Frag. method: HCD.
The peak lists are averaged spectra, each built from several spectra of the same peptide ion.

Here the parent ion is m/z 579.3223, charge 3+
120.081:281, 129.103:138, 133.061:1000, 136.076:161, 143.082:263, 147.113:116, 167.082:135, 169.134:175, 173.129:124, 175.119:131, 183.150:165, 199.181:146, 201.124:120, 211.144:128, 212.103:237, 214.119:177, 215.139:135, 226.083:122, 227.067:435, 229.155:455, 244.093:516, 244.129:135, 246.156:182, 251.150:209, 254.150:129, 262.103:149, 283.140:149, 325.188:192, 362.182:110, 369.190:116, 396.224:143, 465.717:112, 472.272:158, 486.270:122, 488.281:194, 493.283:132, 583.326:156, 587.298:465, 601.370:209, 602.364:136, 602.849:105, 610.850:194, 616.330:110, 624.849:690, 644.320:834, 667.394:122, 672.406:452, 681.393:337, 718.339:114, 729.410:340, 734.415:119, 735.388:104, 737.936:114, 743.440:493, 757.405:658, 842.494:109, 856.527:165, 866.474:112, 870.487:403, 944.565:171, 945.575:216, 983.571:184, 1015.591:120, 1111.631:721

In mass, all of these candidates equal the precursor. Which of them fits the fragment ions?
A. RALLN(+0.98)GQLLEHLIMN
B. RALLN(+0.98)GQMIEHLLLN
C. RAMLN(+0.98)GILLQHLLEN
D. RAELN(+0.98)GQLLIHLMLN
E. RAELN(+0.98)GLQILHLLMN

Chosen: C (RAMLN(+0.98)GILLQHLLEN). b and y ions matched in the spectrum: 1 for A, 1 for B, 13 for C, 1 for D and 1 for E.

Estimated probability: 99%
Peak labels: y1 133.061 | y2-H2O 244.093 | HL internal 251.150 | y2 262.103 | b4 472.272 | HLLE internal 493.283 | b5 587.298 | b11-NH3(2+) 616.330 | b11(2+) 624.849 | b6 644.320 | b12(2+) 681.393 | a7 729.410 | b13(2+) 737.936 | b7 757.405 | a8 842.494 | y7 866.474 | b8 870.487 | b9 983.571 | b10 1111.631